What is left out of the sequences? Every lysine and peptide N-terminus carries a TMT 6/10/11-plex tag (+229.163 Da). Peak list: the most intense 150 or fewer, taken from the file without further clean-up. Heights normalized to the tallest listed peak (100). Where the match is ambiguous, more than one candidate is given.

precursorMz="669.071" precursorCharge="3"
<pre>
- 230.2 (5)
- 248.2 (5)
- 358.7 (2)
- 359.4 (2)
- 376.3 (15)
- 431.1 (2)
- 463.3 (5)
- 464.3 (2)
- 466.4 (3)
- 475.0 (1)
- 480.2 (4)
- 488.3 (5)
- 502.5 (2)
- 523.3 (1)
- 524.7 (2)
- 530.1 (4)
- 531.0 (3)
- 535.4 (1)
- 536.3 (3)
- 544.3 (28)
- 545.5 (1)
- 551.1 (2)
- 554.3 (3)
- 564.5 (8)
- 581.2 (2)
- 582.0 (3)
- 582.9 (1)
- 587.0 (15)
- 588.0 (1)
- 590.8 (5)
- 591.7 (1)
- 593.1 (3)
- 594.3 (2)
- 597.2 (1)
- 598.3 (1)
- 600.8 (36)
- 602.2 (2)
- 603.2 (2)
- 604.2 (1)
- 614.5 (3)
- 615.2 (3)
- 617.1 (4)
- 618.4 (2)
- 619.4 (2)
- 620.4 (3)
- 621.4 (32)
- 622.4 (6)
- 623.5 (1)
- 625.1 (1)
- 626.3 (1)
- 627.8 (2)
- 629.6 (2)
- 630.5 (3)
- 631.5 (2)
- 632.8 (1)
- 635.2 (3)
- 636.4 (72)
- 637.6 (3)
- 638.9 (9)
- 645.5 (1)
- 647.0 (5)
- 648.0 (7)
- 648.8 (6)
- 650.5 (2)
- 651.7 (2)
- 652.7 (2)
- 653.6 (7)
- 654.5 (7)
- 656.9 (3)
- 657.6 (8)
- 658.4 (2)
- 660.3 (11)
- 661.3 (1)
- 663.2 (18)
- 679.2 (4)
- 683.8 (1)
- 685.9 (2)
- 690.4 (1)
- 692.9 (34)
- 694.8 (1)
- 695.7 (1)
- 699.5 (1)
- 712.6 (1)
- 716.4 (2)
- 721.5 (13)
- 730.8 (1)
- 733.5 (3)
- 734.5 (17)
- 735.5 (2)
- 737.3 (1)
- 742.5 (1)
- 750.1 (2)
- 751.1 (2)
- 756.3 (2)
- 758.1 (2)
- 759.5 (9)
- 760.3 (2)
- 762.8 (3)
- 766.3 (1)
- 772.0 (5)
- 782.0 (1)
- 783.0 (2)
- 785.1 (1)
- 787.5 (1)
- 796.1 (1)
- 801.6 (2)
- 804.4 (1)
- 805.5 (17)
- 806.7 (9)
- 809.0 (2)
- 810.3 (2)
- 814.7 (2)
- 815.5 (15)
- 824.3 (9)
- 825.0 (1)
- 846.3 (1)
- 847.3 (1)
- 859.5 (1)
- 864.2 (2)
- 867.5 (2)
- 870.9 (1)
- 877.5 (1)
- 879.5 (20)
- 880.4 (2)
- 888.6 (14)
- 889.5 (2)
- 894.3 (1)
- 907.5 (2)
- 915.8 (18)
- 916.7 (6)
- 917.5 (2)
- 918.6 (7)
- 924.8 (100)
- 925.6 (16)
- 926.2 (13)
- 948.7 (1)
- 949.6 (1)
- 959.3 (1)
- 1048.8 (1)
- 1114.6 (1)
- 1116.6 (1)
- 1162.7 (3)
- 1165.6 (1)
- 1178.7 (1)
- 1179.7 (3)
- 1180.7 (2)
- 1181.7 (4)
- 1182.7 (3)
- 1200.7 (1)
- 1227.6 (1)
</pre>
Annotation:
376.3,y_1
463.3,y_2
564.5,y_3
621.4,y_4
734.5,y_5
805.5,y_6
918.6,y_7
759.5,y_10++
824.3,y_11++
488.3,b_2
544.3,b_5++
600.8,b_6++
636.4,b_7++
692.9,b_8++
721.5,b_9++
772.0,b_10++
663.2,prec-H2O+++
464.3,y_2 isotope
622.4,y_4 isotope
735.5,y_5 isotope
Assignment: EENKQIALGTSK
Estimated probability: 99%
Alternative assignments: none
PTMs: only the fixed ones; Backbone bonds with an ion: 9 of 11; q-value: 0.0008; From protein: DNA topoisomerase 1 (TOP1, P11387); Protein positions: 709-720; Measured neutral mass: 2004.191 Da; Order taken from the database: N3-Q5

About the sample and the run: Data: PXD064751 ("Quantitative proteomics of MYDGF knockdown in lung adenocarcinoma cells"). The sample comes from Homo sapiens. Digestion: trypsin. The instrument was Orbitrap Fusion Lumos, and the fragmentation method was CID. Fragment m/z values are accurate only to about 0.5.